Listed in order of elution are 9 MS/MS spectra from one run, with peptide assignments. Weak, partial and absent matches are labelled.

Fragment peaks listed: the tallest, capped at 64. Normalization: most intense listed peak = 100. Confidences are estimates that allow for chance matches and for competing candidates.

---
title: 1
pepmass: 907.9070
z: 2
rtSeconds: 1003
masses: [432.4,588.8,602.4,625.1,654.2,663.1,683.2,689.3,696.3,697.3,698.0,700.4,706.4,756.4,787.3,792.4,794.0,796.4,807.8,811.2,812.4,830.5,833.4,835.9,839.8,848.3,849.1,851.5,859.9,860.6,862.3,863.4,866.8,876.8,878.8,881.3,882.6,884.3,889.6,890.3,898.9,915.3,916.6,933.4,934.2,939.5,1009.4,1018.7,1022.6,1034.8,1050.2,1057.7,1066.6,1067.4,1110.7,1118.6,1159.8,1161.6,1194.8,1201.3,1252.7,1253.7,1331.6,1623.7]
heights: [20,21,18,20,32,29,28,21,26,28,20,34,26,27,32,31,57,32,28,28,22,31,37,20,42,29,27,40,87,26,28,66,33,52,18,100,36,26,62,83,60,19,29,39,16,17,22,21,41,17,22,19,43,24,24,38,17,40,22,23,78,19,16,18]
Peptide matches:
1. HSGSGHGQGQGQAGHQQ(+0.98)R (confidence 0.30)
2. HSGSGHGQ(+0.98)GQGQAGHQQR (confidence 0.20)
3. HSGSGHGQGQGQAGHQ(+0.98)QR (confidence 0.15)
4. HSGSGHGQGQ(+0.98)GQAGHQQR (confidence 0.10)
5. other (confidence 0.25)
Precursor neutral mass: 1813.799 Da
Annotated peaks (top candidate): [(432.4, "y3+"), (602.4, "b7-H2O+"), (697.3, "y6+"), (756.4, "b16++"), (839.8, "y17++"), (882.6, "y8+"), (898.9, "p-H2O++"), (915.3, "b10-H2O+"), (933.4, "b10+"), (934.2, "b10+ iso1"), (1118.6, "b12+"), (1252.7, "y12+"), (1253.7, "y12+ iso1"), (1623.7, "b17-NH3+")]

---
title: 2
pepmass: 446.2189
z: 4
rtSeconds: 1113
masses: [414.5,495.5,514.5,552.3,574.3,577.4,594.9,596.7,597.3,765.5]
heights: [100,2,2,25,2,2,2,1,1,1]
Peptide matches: unidentified
Precursor neutral mass: 1780.846 Da

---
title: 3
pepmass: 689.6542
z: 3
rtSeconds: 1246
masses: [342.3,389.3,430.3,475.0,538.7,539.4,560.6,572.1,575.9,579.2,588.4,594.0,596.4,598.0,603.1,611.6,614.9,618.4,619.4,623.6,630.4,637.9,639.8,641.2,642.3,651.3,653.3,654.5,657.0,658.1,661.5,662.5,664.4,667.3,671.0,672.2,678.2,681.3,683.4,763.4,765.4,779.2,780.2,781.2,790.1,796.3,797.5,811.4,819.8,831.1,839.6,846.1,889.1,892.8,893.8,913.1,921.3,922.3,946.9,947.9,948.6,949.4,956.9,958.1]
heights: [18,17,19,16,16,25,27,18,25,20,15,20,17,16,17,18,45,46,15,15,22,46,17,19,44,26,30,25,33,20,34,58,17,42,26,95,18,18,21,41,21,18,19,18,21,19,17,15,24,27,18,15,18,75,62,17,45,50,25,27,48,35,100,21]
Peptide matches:
1. GPAGPQ(+0.98)GPRGDKGETGEQGDR (confidence 0.35)
2. GPAGPQGPRGDKGETGEQ(+0.98)GDR (confidence 0.35)
3. GPAGPQGPR(+0.98)GDKGETGEQGDR (confidence 0.10)
4. other (confidence 0.20)
Precursor neutral mass: 2065.941 Da
Annotated peaks (top candidate): [(538.7, "y10++"), (560.6, "b12++"), (596.4, "y11++"), (614.9, "y18+++"), (653.3, "b14++"), (661.5, "y6+"), (780.2, "y15++"), (892.8, "y17++"), (921.3, "y18++"), (946.9, "b20++"), (948.6, "y9+"), (949.4, "y9+ iso1"), (956.9, "y19++")]

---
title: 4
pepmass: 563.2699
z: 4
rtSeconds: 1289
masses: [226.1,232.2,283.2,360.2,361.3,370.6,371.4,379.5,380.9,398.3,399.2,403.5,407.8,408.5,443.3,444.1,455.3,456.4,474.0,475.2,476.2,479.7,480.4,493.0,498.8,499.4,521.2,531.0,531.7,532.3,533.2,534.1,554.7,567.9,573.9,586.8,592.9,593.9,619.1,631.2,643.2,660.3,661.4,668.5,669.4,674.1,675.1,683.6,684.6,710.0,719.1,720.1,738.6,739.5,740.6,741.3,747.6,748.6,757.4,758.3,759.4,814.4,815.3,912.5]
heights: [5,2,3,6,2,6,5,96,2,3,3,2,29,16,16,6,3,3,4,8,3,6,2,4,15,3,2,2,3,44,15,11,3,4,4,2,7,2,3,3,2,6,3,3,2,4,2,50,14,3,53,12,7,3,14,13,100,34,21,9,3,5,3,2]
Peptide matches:
1. GTP(+15.99)GVRGPRGDP(+15.99)GEAGPQGDQGR (confidence 0.65)
2. GTPGVRGP(+15.99)RGDP(+15.99)GEAGPQGDQGR (confidence 0.05)
3. other (confidence 0.30)
Precursor neutral mass: 2249.050 Da
Annotated peaks (top candidate): [(232.2, "y2+"), (360.2, "y3+"), (361.3, "y3+ iso1"), (379.5, "y7++"), (407.8, "y8++"), (443.3, "y9++"), (475.2, "y4+"), (476.2, "y4+ iso1"), (532.3, "y5+"), (533.2, "y5+ iso1"), (660.3, "y6+"), (661.4, "y6+ iso1"), (683.6, "b14++"), (719.1, "b15++"), (747.6, "b16++"), (757.4, "y7+"), (758.3, "y7+ iso1"), (814.4, "y8+"), (815.3, "y8+ iso1")]

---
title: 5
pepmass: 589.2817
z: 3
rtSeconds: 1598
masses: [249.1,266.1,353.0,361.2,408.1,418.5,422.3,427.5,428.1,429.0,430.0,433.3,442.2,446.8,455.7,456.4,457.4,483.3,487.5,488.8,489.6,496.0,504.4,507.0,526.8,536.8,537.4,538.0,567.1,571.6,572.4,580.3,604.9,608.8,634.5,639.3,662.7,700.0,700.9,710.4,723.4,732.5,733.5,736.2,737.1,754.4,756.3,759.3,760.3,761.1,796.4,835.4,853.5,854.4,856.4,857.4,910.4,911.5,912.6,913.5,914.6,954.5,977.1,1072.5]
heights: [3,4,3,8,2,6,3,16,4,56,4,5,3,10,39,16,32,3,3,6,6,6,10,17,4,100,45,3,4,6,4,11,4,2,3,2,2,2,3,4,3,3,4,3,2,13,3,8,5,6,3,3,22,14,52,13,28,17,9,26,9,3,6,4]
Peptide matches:
1. GPRGDP(+15.99)GTVGPP(+15.99)GPMGER (confidence 0.45)
2. GPRGDP(+15.99)GTVGPPGPM(+15.99)GER (confidence 0.15)
3. GPRGDP(+15.99)GTVGPPGP(+15.99)MGER (confidence 0.10)
4. other (confidence 0.30)
Precursor neutral mass: 1764.823 Da
Annotated peaks (top candidate): [(361.2, "y3+"), (427.5, "b9++"), (429.0, "y8++"), (446.8, "b10-H2O++"), (455.7, "b10++"), (457.4, "y9++"), (483.3, "b5+"), (504.4, "b11++"), (507.0, "y10++"), (580.3, "b13-H2O++"), (700.0, "y14++"), (754.4, "b8+"), (759.3, "y7+"), (760.3, "y7+ iso1"), (796.4, "b17++"), (853.5, "b9+"), (854.4, "b9+ iso1"), (856.4, "y8+"), (857.4, "y8+ iso1"), (910.4, "b10+"), (911.5, "b10+ iso1"), (913.5, "y9+"), (914.6, "y9+ iso1")]

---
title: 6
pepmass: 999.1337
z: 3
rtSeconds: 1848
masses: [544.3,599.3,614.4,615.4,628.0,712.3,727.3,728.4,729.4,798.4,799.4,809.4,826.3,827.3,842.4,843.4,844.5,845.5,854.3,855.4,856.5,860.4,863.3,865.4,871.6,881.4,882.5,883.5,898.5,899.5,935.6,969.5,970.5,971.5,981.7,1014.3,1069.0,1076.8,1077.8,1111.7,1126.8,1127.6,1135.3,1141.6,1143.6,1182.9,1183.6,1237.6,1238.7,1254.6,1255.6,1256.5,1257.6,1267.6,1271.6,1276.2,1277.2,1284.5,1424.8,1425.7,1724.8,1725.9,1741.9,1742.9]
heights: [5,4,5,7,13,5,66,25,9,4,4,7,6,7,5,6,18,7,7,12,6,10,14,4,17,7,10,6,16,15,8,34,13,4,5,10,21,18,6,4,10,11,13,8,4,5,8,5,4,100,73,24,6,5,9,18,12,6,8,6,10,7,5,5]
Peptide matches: no reliable match
Precursor neutral mass: 2994.379 Da

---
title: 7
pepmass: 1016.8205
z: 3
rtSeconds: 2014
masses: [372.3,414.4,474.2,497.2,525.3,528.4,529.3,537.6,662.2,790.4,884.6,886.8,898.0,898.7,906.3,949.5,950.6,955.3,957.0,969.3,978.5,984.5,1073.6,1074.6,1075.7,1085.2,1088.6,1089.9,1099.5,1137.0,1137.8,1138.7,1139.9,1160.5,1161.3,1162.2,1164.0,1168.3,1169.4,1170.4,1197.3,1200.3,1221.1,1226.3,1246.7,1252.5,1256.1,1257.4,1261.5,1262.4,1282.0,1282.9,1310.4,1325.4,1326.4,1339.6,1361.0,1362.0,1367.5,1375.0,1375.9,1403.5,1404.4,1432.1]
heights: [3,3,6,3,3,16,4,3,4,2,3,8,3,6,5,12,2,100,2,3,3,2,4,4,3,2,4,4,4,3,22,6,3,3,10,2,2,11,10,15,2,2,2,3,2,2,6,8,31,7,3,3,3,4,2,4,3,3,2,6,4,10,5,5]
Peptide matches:
1. GEP(+15.99)GPSGLP(+15.99)GPP(+15.99)GERGGP(+15.99)GSRGFP(+15.99)GADGVAGPK (confidence 0.30)
2. other (confidence 0.70)
Precursor neutral mass: 3047.440 Da
Annotated peaks: [(372.3, "y4+"), (528.4, "y6+"), (529.3, "y6+ iso1"), (884.6, "y10+"), (978.5, "b11+"), (1073.6, "b12-H2O+"), (1088.6, "y12+"), (1168.3, "b25++"), (1226.3, "y26++"), (1261.5, "b27++"), (1403.5, "b31++")]

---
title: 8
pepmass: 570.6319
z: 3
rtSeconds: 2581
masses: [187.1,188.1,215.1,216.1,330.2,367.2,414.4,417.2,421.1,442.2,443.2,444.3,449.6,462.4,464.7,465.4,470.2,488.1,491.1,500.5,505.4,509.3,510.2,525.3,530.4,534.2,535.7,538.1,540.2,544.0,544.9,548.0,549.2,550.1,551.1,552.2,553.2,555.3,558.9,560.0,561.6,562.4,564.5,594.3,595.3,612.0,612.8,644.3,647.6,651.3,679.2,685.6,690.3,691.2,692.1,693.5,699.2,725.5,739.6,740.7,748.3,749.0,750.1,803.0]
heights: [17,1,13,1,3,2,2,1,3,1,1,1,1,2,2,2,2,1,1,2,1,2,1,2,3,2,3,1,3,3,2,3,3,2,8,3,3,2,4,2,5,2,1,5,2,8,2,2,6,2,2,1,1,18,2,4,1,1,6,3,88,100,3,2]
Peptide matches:
1. DVDSAYMTK(+6.02)VELQAK(+6.02) (confidence 0.99)
Modified residues: a heavy SILAC label on K9 and a heavy SILAC label on K15 | Share of listed intensity explained: 47% | Protein: Keratin, type II cytoskeletal 1 (Krt1, P04104) | Organism: Mus musculus | Precursor neutral mass: 1708.874 Da
Annotated peaks: [(187.1, "a2+"), (215.1, "b2+"), (330.2, "b3+"), (414.4, "y7++"), (465.4, "y4+"), (470.2, "b5-H2O+"), (509.3, "b9++"), (530.4, "y9++"), (558.9, "b10++"), (594.3, "y5+"), (595.3, "y5+ iso1"), (612.0, "y10++"), (647.6, "y11++"), (691.2, "y12++"), (693.5, "y6+"), (748.3, "y13++")]

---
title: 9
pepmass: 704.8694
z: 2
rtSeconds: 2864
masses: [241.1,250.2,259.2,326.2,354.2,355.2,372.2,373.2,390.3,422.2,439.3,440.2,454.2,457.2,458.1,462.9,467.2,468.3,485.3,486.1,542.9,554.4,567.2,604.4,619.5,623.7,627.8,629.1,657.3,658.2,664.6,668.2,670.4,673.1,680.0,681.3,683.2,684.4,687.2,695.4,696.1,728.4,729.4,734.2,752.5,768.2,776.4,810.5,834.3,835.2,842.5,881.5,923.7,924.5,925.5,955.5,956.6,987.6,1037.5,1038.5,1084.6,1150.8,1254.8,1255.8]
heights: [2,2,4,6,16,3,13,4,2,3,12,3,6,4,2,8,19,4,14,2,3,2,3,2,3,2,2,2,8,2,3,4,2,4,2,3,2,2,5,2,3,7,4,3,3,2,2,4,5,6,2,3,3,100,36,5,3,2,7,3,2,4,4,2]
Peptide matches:
1. EEIIPVAPEYDK(+6.02) (confidence 0.90)
Modified residues: a heavy SILAC label on K12 | Share of listed intensity explained: 68% | Protein: Medium-chain specific acyl-CoA dehydrogenase, mitochondrial (Acadm, P45952) | Organism: Mus musculus | Precursor neutral mass: 1407.724 Da
Annotated peaks: [(241.1, "b2-H2O+"), (250.2, "y2-H2O+"), (259.2, "b2+"), (354.2, "b3-H2O+"), (355.2, "b3-H2O+ iso1"), (372.2, "b3+"), (373.2, "b3+ iso1"), (457.2, "a4+"), (462.9, "y8++"), (467.2, "b4-H2O+"), (485.3, "b4+"), (554.4, "a5+"), (657.3, "y5+"), (658.2, "y5+ iso1"), (681.3, "b6+"), (728.4, "y6+"), (729.4, "y6+ iso1"), (752.5, "b7+"), (810.5, "y7-NH3+"), (924.5, "y8+"), (925.5, "y8+ iso1"), (1037.5, "y9+"), (1038.5, "y9+ iso1"), (1150.8, "y10+")]

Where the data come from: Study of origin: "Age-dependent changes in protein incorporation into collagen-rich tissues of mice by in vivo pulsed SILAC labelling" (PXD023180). The sample material stems from Mus musculus. Experimental condition: treatment: pulsed SILAC heavy lysine diet. The protease used was trypsin. The spectra were recorded with CID fragmentation. Fragment tolerance: 0.5 m/z.